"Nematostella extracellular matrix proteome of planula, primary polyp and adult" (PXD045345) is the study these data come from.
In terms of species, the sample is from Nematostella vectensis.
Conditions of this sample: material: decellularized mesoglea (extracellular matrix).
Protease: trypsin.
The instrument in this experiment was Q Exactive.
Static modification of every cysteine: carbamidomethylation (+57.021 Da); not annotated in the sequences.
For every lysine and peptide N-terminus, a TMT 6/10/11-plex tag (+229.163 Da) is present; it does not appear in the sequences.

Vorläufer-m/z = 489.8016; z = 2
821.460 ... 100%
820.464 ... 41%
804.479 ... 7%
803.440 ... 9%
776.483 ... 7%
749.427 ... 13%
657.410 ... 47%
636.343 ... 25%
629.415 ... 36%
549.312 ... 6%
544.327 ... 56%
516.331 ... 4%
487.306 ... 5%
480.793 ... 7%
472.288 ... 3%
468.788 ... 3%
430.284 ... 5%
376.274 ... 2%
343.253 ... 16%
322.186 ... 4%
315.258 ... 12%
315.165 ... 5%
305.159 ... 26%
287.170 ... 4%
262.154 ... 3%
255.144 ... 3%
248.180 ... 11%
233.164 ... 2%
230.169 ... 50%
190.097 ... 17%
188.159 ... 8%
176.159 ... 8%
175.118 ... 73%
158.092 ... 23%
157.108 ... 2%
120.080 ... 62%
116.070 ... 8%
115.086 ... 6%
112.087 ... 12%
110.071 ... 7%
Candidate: LSGGIFR - secure, 99%
Molecular formula: C42[13C]4H76N11[15N]O11
Calculated monoisotopic mass: 977.5861 Da
Precursor error: +2.6 ppm
From protein: Sulfatase-modifying factor enzyme-like domain-containing protein (NEMVEDRAFT_v1g203787, A7RXX9)
Protein positions: 4-10
Species: Nematostella vectensis
Neutral mass: 977.589 Da
Peak annotations:
112.087	imm. R-NH3
120.080	imm. F
157.108	y(1)-H2O
158.092	y(1)-NH3
175.118	y(1)
230.169	cleaved tag
305.159	y(2)-NH3
315.165	int SGGI
315.258	a(1)
322.186	y(2)
343.253	b(1)
430.284	b(2)
480.793	p-H2O 2+
487.306	b(3)
516.331	a(4)
544.327	b(4)
549.312	y(5)
629.415	a(5)
636.343	y(6)
657.410	b(5)
776.483	a(6)
804.479	b(6)